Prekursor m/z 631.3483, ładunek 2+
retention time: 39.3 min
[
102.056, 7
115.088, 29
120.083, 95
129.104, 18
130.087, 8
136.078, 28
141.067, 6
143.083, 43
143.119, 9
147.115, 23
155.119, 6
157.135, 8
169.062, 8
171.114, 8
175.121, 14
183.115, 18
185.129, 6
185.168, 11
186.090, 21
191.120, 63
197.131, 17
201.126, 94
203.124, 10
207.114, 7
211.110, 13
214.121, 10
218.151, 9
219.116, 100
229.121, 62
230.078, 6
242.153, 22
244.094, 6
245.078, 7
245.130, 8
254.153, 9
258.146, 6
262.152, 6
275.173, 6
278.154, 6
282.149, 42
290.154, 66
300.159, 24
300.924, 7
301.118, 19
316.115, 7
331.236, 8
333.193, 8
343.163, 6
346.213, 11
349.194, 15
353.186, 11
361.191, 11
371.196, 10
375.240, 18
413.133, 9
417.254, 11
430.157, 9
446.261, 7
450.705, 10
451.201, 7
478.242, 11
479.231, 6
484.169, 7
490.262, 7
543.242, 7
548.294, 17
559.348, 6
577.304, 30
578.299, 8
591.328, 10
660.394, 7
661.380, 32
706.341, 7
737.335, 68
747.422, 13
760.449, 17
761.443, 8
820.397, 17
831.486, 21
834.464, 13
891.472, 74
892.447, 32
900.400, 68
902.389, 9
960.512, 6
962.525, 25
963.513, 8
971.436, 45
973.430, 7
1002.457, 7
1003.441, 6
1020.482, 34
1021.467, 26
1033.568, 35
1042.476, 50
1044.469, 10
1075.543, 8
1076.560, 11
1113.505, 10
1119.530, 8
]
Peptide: EVAAGSSTLDIAK
Estimated probability: 90%
Alternatives: n/a
Formula: C53H92N14O21
Calculated mass: 1260.6561 Da
Mass error: +20.5 ppm
Explained intensity: 27%
Backbone bonds with an ion: 11 of 12
Protein: Threonine--tRNA ligase (thrS, A0A2R7ZZW9)
Organism: Carnobacterium divergens
Observed mass: 1260.682 Da
Fragment annotation: 201.126 -> a2; 891.472 -> y9; 229.121 -> b2; 282.149 -> b3-H2O; 1033.568 -> y11; 962.525 -> y10; 300.159 -> b3; 147.115 -> y1; 242.153 -> internal VAA; 129.104 -> y1-H2O; 834.464 -> y8; 747.422 -> y7; 211.110 -> b2-H2O; 353.186 -> b4-H2O; 371.196 -> b4; 218.151 -> y2; 130.087 -> y1-NH3; 331.236 -> y3; 102.056 -> a1; 446.261 -> y4; 660.394 -> y6; 559.348 -> y5
Likely co-fragmented peptide: FAAAYC[Carbamidomethyl]SDLSR/2 at m/z 630.80, with 175.121 -> y1; 219.116 -> b2; 262.152 -> y2; 290.154 -> b3; 361.191 -> b4; 375.240 -> y3; 737.335 -> y6; 900.400 -> y7; 971.436 -> y8; 1042.476 -> y9; 1113.505 -> y10

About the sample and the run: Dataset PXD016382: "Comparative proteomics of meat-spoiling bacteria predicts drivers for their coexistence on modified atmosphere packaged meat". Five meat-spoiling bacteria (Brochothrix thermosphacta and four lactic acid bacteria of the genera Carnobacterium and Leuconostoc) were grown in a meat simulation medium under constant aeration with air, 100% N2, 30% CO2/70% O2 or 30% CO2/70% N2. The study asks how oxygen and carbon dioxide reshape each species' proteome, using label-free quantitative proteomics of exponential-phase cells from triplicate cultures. The sample: material: bacterial cells; medium: meat simulation medium; time: exponential growth phase. Digestion: trypsin. The measurements used Q Exactive HF-X as the mass spectrometer and HCD for fragmentation.